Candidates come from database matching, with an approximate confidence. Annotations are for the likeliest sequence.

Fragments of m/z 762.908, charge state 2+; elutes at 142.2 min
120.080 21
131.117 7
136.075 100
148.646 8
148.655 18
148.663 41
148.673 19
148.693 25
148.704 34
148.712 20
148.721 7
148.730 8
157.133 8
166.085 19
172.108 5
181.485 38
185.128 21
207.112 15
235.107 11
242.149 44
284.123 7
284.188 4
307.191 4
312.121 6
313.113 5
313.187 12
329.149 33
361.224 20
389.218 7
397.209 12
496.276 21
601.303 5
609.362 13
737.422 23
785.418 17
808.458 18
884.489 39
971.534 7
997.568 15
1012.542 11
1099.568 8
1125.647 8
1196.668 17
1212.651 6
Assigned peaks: [(166.085, "y1+"), (329.149, "y2+"), (185.128, "b2+"), (242.149, "b3+"), (389.218, "b4+"), (785.418, "b8+"), (884.489, "b9+"), (997.568, "b10+"), (1196.668, "b12+"), (157.133, "a2+"), (361.224, "a4+"), (207.112, "AY-CO internal"), (235.107, "AY internal"), (284.123, "PEG internal"), (313.187, "IQA internal"), (397.209, "PEGL internal"), (496.276, "PEGLV internal"), (609.362, "PEGLVI internal"), (120.080, "imm. F"), (136.075, "imm. Y")]
Candidate peptides:
  ALGFPEGLVIQAYF (0.99)
Mods: none
Chemical formula: C75H109N15O19
Intensity explained: 57%
Backbone bonds with an ion: 8 of 13
Species: Homo sapiens
Specificity: one end was not made by the enzyme
Stretches of unproven order: A1-L2, P5-L8, Q11-A12

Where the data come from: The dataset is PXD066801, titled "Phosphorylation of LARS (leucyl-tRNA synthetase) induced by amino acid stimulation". The sample derives from Homo sapiens. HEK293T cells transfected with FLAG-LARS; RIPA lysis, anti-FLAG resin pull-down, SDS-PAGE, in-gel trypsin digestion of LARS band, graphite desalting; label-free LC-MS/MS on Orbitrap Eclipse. Sample details: strain: HEK293T; material: cells; genotype: overexpression of FLAG-tagged LARS; extract: anti-FLAG affinity purification, in-gel digest of LARS band. Digest: trypsin. The instrument used was Orbitrap Eclipse.